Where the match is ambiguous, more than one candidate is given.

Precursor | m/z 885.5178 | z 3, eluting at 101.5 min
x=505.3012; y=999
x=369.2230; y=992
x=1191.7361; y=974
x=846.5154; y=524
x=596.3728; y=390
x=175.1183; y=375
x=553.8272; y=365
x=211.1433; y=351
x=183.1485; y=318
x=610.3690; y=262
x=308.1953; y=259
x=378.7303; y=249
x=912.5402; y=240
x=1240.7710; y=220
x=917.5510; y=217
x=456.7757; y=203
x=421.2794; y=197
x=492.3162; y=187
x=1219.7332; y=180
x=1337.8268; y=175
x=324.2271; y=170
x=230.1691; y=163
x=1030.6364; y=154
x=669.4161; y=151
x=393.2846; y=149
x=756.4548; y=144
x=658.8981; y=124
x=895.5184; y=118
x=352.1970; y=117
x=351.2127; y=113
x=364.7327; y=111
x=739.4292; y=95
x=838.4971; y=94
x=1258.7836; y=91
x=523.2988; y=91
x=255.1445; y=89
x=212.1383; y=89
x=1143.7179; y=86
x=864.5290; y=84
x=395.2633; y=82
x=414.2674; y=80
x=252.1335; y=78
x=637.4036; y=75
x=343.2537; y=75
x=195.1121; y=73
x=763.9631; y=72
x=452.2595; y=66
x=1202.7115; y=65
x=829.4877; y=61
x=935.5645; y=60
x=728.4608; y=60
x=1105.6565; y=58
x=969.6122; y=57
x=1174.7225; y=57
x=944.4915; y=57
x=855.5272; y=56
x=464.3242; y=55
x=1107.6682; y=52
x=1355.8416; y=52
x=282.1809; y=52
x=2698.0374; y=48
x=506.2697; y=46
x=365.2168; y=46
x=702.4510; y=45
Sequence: (+229.16)-IRQEVGPPLPPLLAPLIAT(+79.97)PPR
ID confidence: confident, 99%
Not ruled out: none in contention
Molecular formula: C118[13C]4H206N30[15N]O32P | Theoretical neutral mass: 2653.5287 Da | Matched intensity: 85% | Backbone bonds with an ion: 12 of 21 | Protein match: Little elongation complex subunit 1 (ICE1, Q9Y2F5) | Precursor neutral mass: 2653.532 Da | Order taken from the database: R2-E4, P11-L12, L13-A14, P15-T19
Peak annotations:
y1	175.1183
PL-CO internal	183.1485
PP internal	195.1121
PL internal	211.1433
tag ion	230.1691
GPP internal	252.1335
y2-NH3	255.1445
LAP internal	282.1809
PPL internal	308.1953
PLL internal	324.2271
b1	343.2537
y3-H2O	351.2127
y3-NH3	352.1970
GPPL internal	365.2168
y3	369.2230
b4^2	378.7303
PLLA internal	395.2633
LPPL internal	421.2794
y4-H3PO4	452.2595
b6^2	456.7757
PPLLA internal	492.3162
b7^2	505.3012
y5-H3PO4	523.2988
b8^2	553.8272
b9^2	610.3690
b10^2	658.8981
y13-H3PO4^2	669.4161
a4	728.4608
b4-NH3	739.4292
b4	756.4548
b12^2	763.9631
b5-NH3	838.4971
y8-H3PO4	846.5154
b5	855.5272
b6-NH3	895.5184
b6	912.5402
y9-H3PO4	917.5510
y8	944.4915
y10-H3PO4	1030.6364
y11-H3PO4	1143.7179
a9	1191.7361
b9-NH3	1202.7115
b9	1219.7332
y12-H3PO4	1240.7710
y13-H3PO4	1337.8268

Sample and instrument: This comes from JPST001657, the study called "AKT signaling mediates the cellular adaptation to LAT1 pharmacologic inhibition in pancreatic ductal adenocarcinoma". Derived from Homo sapiens. The peptides come from proteins digested with trypsin. Tandem mass spectra were obtained on Q Exactive.